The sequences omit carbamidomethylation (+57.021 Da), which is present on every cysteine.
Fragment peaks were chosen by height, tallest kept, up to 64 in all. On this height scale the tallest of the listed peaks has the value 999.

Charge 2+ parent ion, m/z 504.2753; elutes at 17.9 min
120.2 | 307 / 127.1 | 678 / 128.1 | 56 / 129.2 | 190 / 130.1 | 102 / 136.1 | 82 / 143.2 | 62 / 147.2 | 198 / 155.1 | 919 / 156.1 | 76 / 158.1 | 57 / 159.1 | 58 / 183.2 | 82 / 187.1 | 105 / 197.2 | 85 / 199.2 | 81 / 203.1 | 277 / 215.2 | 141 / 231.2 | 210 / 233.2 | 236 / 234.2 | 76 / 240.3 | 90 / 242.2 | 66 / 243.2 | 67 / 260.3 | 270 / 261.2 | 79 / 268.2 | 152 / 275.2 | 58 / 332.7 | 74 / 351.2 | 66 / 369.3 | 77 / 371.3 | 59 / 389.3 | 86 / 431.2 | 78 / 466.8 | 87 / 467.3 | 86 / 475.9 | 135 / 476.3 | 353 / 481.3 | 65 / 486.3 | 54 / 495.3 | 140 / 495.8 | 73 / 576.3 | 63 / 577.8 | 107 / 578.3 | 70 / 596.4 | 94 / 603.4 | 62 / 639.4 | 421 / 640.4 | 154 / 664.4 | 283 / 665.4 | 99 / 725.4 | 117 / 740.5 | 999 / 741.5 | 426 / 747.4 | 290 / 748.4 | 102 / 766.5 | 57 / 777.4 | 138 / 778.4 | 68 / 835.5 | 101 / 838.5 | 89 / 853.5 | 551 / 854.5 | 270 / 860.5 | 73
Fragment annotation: y1 +K = 147.2, y2 +L = 260.3, y3 +E = 389.3, y4 +S = 476.3, y5 +Y = 639.4, y6 +T = 740.5, y7 +L = 853.5, y8 2+ +P = 475.9, b2 +GP = 155.1, b3 +L = 268.2, b4 +T = 369.3, y1-H2O = 129.2, y2-H2O = 242.2, y2-NH3 = 243.2, y3-H2O = 371.3, y7-H2O = 835.5, b4-H2O = 351.2, a2 = 127.1, a3 = 240.3, precursor-H2O 2+ = 495.3, imm. Y = 136.1, y5 iso1 = 640.4, y6 iso1 = 741.5, y7 iso1 = 854.5
First choice: GPLTYSELK
Confidence in the match: secure
PTMs: none | Calculated mass: 1006.5335 Da | Mass error: +2.5 ppm | Bonds covered: 8 of 8 | Protein match: Regulatory protein ArsR (Nmar_1628, A9A646) | Protein's organism: Nitrosopumilus maritimus | Measured neutral mass: 1006.536 Da | Order not shown by the fragments: none

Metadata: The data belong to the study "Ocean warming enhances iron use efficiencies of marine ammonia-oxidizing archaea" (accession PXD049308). The analysed material came from Nitrosopumilus maritimus SCM1. Experimental condition: strain: SCM1; material: whole cells; medium: trace metal clean medium with 1 mM ammonia. Cleavage enzyme: trypsin. Tandem mass spectra were obtained on Orbitrap Fusion. The fragment scans are low resolution (about ±0.5 m/z).